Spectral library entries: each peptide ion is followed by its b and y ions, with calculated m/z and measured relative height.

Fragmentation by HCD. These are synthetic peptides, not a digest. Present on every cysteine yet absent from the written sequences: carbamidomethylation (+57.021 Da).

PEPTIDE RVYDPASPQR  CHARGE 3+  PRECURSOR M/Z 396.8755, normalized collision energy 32
<mz>175.119</mz><i>110</i> [y1],
<mz>200.619</mz><i>90</i> [y3++],
<mz>244.135</mz><i>20</i> [y4++],
<mz>256.177</mz><i>50</i> [b2],
<mz>303.178</mz><i>60</i> [y2],
<mz>316.164</mz><i>40</i> [b5++],
<mz>328.180</mz><i>10</i> [y6++],
<mz>400.230</mz><i>340</i> [y3],
<mz>419.240</mz><i>110</i> [b3],
<mz>487.262</mz><i>440</i> [y4],
<mz>534.267</mz><i>999</i> [b4],
<mz>558.299</mz><i>100</i> [y5],
<mz>631.320</mz><i>120</i> [b5],
<mz>655.352</mz><i>30</i> [y6],
<mz>702.357</mz><i>90</i> [b6]

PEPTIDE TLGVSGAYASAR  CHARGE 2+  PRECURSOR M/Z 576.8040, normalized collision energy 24
<mz>175.119</mz><i>30</i> [y1],
<mz>215.139</mz><i>460</i> [b2],
<mz>246.156</mz><i>20</i> [y2],
<mz>272.160</mz><i>400</i> [b3],
<mz>333.188</mz><i>40</i> [y3],
<mz>371.229</mz><i>250</i> [b4],
<mz>391.693</mz><i>30</i> [y8++],
<mz>404.225</mz><i>70</i> [y4],
<mz>458.261</mz><i>60</i> [b5],
<mz>469.738</mz><i>70</i> [y10++],
<mz>526.280</mz><i>50</i> [y11++],
<mz>567.289</mz><i>140</i> [y5],
<mz>586.320</mz><i>30</i> [b7],
<mz>638.326</mz><i>70</i> [y6],
<mz>695.347</mz><i>290</i> [y7],
<mz>782.379</mz><i>999</i> [y8],
<mz>881.448</mz><i>80</i> [y9],
<mz>938.469</mz><i>789</i> [y10]

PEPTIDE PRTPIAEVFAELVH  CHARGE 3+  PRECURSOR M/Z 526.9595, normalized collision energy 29
<mz>156.077</mz><i>360</i> [y1],
<mz>226.634</mz><i>20</i> [b4++],
<mz>254.161</mz><i>20</i> [b2],
<mz>255.145</mz><i>180</i> [y2],
<mz>283.176</mz><i>70</i> [b5++],
<mz>284.658</mz><i>10</i> [y5++],
<mz>318.695</mz><i>130</i> [b6++],
<mz>355.209</mz><i>30</i> [b3],
<mz>358.192</mz><i>190</i> [y6++],
<mz>368.229</mz><i>110</i> [y3],
<mz>383.216</mz><i>480</i> [b7++],
<mz>407.727</mz><i>40</i> [y7++],
<mz>432.751</mz><i>140</i> [b8++],
<mz>497.272</mz><i>250</i> [y4],
<mz>506.285</mz><i>30</i> [b9++],
<mz>541.803</mz><i>10</i> [b10++],
<mz>565.346</mz><i>270</i> [b5],
<mz>568.309</mz><i>529</i> [y5],
<mz>606.325</mz><i>10</i> [b11++],
<mz>636.383</mz><i>300</i> [b6],
<mz>715.377</mz><i>629</i> [y6],
<mz>765.425</mz><i>999</i> [b7],
<mz>814.446</mz><i>120</i> [y7],
<mz>864.494</mz><i>360</i> [b8],
<mz>943.488</mz><i>40</i> [y8],
<mz>1011.562</mz><i>20</i> [b9],
<mz>1014.525</mz><i>30</i> [y9]

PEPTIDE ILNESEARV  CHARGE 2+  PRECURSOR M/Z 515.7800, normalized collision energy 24
<mz>227.175</mz><i>370</i> [b2],
<mz>274.187</mz><i>20</i> [y2],
<mz>341.218</mz><i>80</i> [b3],
<mz>345.224</mz><i>40</i> [y3],
<mz>402.696</mz><i>110</i> [y7++],
<mz>457.241</mz><i>60</i> [b8++],
<mz>459.238</mz><i>90</i> [y8++],
<mz>470.261</mz><i>50</i> [b4],
<mz>474.267</mz><i>60</i> [y4],
<mz>561.299</mz><i>230</i> [y5],
<mz>690.342</mz><i>170</i> [y6],
<mz>804.385</mz><i>999</i> [y7],
<mz>917.469</mz><i>150</i> [y8]

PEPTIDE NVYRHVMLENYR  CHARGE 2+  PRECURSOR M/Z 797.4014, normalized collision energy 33
<mz>175.119</mz><i>440</i> [y1],
<mz>214.119</mz><i>210</i> [b2],
<mz>338.182</mz><i>170</i> [y2],
<mz>450.729</mz><i>200</i> [b7++],
<mz>452.225</mz><i>470</i> [y3],
<mz>531.263</mz><i>130</i> [y8++],
<mz>533.283</mz><i>270</i> [b4],
<mz>571.792</mz><i>150</i> [b9++],
<mz>628.814</mz><i>160</i> [b10++],
<mz>670.342</mz><i>110</i> [b5],
<mz>694.352</mz><i>110</i> [y5],
<mz>825.392</mz><i>509</i> [y6],
<mz>924.461</mz><i>340</i> [y7],
<mz>1061.520</mz><i>999</i> [y8],
<mz>1142.578</mz><i>250</i> [b9],
<mz>1419.684</mz><i>150</i> [b11]

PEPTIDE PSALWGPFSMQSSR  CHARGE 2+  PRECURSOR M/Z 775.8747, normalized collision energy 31
<mz>175.119</mz><i>60</i> [y1],
<mz>185.092</mz><i>90</i> [b2],
<mz>256.129</mz><i>480</i> [b3],
<mz>262.151</mz><i>20</i> [y2],
<mz>349.183</mz><i>50</i> [y3],
<mz>369.213</mz><i>250</i> [b4],
<mz>555.293</mz><i>80</i> [b5],
<mz>608.282</mz><i>30</i> [y5],
<mz>612.314</mz><i>60</i> [b6],
<mz>695.314</mz><i>40</i> [y6],
<mz>842.383</mz><i>20</i> [y7],
<mz>939.435</mz><i>410</i> [y8],
<mz>996.457</mz><i>999</i> [y9],
<mz>1182.536</mz><i>679</i> [y10],
<mz>1295.620</mz><i>130</i> [y11],
<mz>1366.657</mz><i>80</i> [y12],
<mz>1453.689</mz><i>40</i> [y13]

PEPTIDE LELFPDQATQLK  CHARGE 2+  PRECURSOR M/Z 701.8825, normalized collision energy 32
<mz>147.113</mz><i>20</i> [y1],
<mz>243.134</mz><i>919</i> [b2],
<mz>260.197</mz><i>20</i> [y2],
<mz>356.218</mz><i>380</i> [b3],
<mz>388.255</mz><i>30</i> [y3],
<mz>450.743</mz><i>280</i> [y8++],
<mz>489.303</mz><i>80</i> [y4],
<mz>503.286</mz><i>20</i> [b4],
<mz>524.277</mz><i>90</i> [y9++],
<mz>560.340</mz><i>60</i> [y5],
<mz>688.399</mz><i>100</i> [y6],
<mz>803.426</mz><i>80</i> [y7],
<mz>900.479</mz><i>999</i> [y8],
<mz>1047.547</mz><i>200</i> [y9],
<mz>1160.631</mz><i>110</i> [y10],
<mz>1289.674</mz><i>10</i> [y11]

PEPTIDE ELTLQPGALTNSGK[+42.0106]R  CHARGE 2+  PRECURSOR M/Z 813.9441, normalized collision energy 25
<mz>243.134</mz><i>30</i> [b2],
<mz>344.182</mz><i>100</i> [b3],
<mz>457.266</mz><i>60</i> [b4],
<mz>489.278</mz><i>10</i> [y4],
<mz>521.786</mz><i>100</i> [y10++],
<mz>585.324</mz><i>130</i> [b5],
<mz>585.815</mz><i>40</i> [y11++],
<mz>603.321</mz><i>20</i> [y5],
<mz>642.357</mz><i>10</i> [y12++],
<mz>692.881</mz><i>20</i> [y13++],
<mz>704.369</mz><i>50</i> [y6],
<mz>810.436</mz><i>10</i> [b8],
<mz>817.453</mz><i>50</i> [y7],
<mz>888.490</mz><i>20</i> [y8],
<mz>945.511</mz><i>30</i> [y9],
<mz>1024.567</mz><i>10</i> [b10],
<mz>1042.564</mz><i>999</i> [y10],
<mz>1170.623</mz><i>120</i> [y11],
<mz>1283.707</mz><i>20</i> [y12]

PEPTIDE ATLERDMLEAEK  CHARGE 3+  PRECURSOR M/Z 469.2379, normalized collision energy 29
<mz>147.113</mz><i>80</i> [y1],
<mz>173.092</mz><i>130</i> [b2],
<mz>276.155</mz><i>40</i> [y2],
<mz>347.193</mz><i>90</i> [y3],
<mz>476.235</mz><i>70</i> [y4],
<mz>496.247</mz><i>50</i> [y8++],
<mz>560.769</mz><i>280</i> [y9++],
<mz>589.319</mz><i>40</i> [y5],
<mz>617.311</mz><i>999</i> [y10++],
<mz>667.835</mz><i>370</i> [y11++],
<mz>686.347</mz><i>20</i> [b6],
<mz>720.360</mz><i>20</i> [y6],
<mz>817.387</mz><i>30</i> [b7],
<mz>930.471</mz><i>10</i> [b8],
<mz>1059.514</mz><i>30</i> [b9]

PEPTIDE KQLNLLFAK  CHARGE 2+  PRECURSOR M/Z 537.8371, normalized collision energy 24
<mz>147.113</mz><i>125</i> [y1],
<mz>218.150</mz><i>125</i> [y2],
<mz>365.218</mz><i>125</i> [y3],
<mz>705.429</mz><i>125</i> [y6],
<mz>710.456</mz><i>125</i> [b6],
<mz>818.513</mz><i>624</i> [y7],
<mz>857.524</mz><i>250</i> [b7],
<mz>928.561</mz><i>250</i> [b8],
<mz>946.572</mz><i>999</i> [y8]

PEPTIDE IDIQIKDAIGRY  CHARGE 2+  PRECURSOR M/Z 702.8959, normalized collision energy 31
<mz>229.118</mz><i>330</i> [b2],
<mz>342.202</mz><i>230</i> [b3],
<mz>395.204</mz><i>190</i> [y3],
<mz>411.727</mz><i>30</i> [y7++],
<mz>468.269</mz><i>40</i> [y8++],
<mz>470.261</mz><i>519</i> [b4],
<mz>508.288</mz><i>80</i> [y4],
<mz>532.298</mz><i>200</i> [y9++],
<mz>579.325</mz><i>380</i> [y5],
<mz>583.345</mz><i>130</i> [b5],
<mz>588.840</mz><i>999</i> [y10++],
<mz>612.359</mz><i>110</i> [b11++],
<mz>646.354</mz><i>380</i> [y11++],
<mz>694.352</mz><i>689</i> [y6],
<mz>822.447</mz><i>949</i> [y7],
<mz>826.467</mz><i>100</i> [b7],
<mz>897.504</mz><i>40</i> [b8],
<mz>935.531</mz><i>769</i> [y8],
<mz>1010.588</mz><i>30</i> [b9],
<mz>1063.589</mz><i>280</i> [y9],
<mz>1176.674</mz><i>60</i> [y10],
<mz>1291.700</mz><i>30</i> [y11]